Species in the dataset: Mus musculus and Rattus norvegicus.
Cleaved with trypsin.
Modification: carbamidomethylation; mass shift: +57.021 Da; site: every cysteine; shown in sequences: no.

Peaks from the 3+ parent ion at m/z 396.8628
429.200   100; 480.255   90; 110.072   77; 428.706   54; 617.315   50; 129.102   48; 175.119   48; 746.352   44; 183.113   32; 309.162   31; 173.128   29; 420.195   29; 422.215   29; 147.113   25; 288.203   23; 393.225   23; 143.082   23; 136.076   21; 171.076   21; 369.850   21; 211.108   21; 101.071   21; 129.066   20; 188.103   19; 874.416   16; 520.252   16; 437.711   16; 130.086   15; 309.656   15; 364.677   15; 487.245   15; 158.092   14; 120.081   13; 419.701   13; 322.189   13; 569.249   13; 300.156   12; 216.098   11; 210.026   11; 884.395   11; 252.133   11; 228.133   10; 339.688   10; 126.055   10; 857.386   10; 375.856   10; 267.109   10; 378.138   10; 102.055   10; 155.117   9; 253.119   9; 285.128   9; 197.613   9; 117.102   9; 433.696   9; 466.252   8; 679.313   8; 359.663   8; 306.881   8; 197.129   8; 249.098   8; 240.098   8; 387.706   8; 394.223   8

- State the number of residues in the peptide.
  A total of 10 residues.

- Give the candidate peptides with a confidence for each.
  NTVQEHSAFR (99%)

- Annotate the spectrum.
  101.071	imm(Q)
102.055	imm(E)
110.072	imm(H)
120.081	imm(F)
158.092	y1-NH3
175.119	y1
188.103	a2
216.098	b2
228.133	int(VQ)
249.098	int(EH-H2O)
267.109	int(EH)
300.156	y5-H2O++
309.162	y5++
322.189	y2
364.677	y6-H2O++
393.225	y3
428.706	y7-H2O++
429.200	y7-NH3++
437.711	y7++
480.255	y4
487.245	y8++
617.315	y5
746.352	y6
857.386	y7-NH3
874.416	y7

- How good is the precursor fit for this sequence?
  The calculated value is m/z 396.8634, and the resulting error is -1.5 ppm.

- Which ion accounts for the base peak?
  At m/z 429.200 the ion is y7-NH3++, which denotes the last 7 residues (QEHSAFR), charge 2+ after loss of ammonia.

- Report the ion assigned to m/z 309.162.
  m/z 309.162 is due to y5++, that is, the last 5 residues (HSAFR), charge 2+.

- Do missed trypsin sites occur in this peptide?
  Zero.